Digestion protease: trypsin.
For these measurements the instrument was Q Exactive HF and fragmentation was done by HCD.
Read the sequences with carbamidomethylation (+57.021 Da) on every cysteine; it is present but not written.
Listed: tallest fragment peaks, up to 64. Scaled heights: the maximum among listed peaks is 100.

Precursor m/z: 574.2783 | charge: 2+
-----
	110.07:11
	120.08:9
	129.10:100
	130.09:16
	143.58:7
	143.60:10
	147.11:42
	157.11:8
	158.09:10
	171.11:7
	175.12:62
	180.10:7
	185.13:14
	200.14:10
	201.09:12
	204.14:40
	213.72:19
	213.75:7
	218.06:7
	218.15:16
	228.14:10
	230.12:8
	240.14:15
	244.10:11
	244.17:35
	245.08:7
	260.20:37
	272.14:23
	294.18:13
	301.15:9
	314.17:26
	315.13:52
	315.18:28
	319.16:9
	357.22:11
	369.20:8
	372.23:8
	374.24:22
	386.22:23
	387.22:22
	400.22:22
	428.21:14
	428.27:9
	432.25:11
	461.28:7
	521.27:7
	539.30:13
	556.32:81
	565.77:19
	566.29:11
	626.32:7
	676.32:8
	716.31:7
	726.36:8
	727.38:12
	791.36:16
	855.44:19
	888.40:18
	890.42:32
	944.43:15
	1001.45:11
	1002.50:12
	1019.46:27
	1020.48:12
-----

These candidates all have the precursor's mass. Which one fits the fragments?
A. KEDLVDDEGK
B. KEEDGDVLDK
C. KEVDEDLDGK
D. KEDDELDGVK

Answer: C (KEVDEDLDGK). Matched b and y ions: 6 for A, 4 for B, 12 for C and 4 for D.

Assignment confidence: near certain, 99%
Fragment annotation:
y1-H2O: 129.10
y1-NH3: 130.09
y1: 147.11
y2: 204.14
b2-H2O: 240.14
y3-H2O: 301.15
y3: 319.16
b3: 357.22
y4: 432.25
precursor-NH3²⁺: 565.77
y6: 676.32
b6: 716.31
y7: 791.36
y8: 890.42
b8: 944.43
b9: 1001.45
y9: 1019.46